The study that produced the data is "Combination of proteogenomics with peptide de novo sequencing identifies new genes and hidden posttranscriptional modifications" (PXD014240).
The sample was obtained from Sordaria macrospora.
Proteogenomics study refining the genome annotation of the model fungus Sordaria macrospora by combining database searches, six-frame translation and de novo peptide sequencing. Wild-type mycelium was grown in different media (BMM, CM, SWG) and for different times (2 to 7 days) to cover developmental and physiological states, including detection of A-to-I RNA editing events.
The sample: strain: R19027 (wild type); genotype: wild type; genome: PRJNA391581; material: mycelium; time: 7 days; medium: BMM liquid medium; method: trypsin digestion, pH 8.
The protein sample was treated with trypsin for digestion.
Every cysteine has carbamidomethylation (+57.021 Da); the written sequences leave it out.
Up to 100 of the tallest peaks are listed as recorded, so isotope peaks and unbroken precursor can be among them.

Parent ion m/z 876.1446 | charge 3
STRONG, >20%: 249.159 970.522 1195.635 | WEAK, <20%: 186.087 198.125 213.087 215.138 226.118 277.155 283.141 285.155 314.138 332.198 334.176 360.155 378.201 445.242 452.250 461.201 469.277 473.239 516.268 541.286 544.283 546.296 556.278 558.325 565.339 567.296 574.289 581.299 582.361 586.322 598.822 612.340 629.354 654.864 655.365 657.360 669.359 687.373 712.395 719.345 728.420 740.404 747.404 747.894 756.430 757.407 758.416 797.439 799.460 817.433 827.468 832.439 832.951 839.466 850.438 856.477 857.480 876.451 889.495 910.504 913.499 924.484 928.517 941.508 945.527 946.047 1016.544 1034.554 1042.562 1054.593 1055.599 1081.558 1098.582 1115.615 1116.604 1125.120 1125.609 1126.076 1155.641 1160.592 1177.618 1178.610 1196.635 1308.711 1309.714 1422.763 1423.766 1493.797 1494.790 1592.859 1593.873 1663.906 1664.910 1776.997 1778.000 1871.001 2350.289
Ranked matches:
#1 YLTPDFILAVANLPQGGGAVLHGFR (prob. 99%)
PTMs: none; Precursor error: +2.0 ppm; Explained intensity: 79%; Bond coverage: 18 of 24; Observed mass: 2625.412 Da
Identified fragments:
  516.268 y4+
  629.354 y5+
  728.420 y6+
  799.460 y7+
  856.477 y8+
  913.499 y9+
  970.522 y10+
  1098.582 y11+
  1195.635 y12+
  1308.711 y13+
  654.864 y13++
  1422.763 y14+
  1493.797 y15+
  747.404 y15++
  1592.859 y16+
  1663.906 y17+
  1776.997 y18+
  945.527 y19++
  1125.120 y22++
  2350.289 y23+
  277.155 b2+
  378.201 b3+
  850.438 b7+
  1034.554 b9+
  1081.558 y11-NH3+
  541.286 y11-NH3++
  1178.610 y12-NH3+
  1116.604 y22-NH3++
  719.345 b6-H2O+
  1016.544 b9-H2O+
  1115.615 b10-H2O+
  249.159 a2+
  186.087 internal AN
  198.125 internal PQ-CO
  213.087 internal PD
  215.138 internal LT
  226.118 internal PQ
  283.141 internal PQG
  285.155 internal VAN
  360.155 internal PDF
  461.201 internal TPDF
  473.239 internal PDFI
  586.322 internal PDFIL
  657.360 internal PDFILA
  857.480 y8+ isotope
  1196.635 y12+ isotope
  1309.714 y13+ isotope
  1423.766 y14+ isotope
  1494.790 y15+ isotope
  1593.873 y16+ isotope
  1664.910 y17+ isotope
  1778.000 y18+ isotope